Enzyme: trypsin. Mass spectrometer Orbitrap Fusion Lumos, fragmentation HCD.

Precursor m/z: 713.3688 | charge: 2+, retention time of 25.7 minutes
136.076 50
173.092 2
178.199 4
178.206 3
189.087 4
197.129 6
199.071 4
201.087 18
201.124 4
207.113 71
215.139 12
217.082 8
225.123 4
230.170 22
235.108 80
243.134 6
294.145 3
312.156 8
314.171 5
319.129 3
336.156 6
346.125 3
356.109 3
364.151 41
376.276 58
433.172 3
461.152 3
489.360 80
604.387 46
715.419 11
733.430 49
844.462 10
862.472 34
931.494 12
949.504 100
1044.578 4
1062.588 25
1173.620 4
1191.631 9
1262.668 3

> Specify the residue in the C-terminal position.
Lysine, K.

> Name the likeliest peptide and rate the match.
YAELSEEDLK[+229.1629] (99%)

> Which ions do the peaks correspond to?
136.08 imm. Y; 173.09 AE-CO internal; 189.09 SE-CO internal; 199.07 SE-H2O internal; 201.09 AE internal; 201.12 LS internal; 207.11 a_2; 215.14 EL-CO internal; 217.08 SE internal; 225.12 EL-H2O internal; 230.17 whole tag; 235.11 b_2; 243.13 EL internal; 314.17 AEL internal; 336.16 a_3; 346.13 SEE internal; 364.15 b_3; 376.28 y_1; 461.15 SEED internal; 489.36 y_2; 604.39 y_3; 715.42 y_4-H2O; 733.43 y_4; 844.46 y_5-H2O; 862.47 y_5; 931.49 y_6-H2O; 949.50 y_6; 1044.58 y_7-H2O; 1062.59 y_7; 1173.62 y_8-H2O; 1191.63 y_8; 1262.67 y_9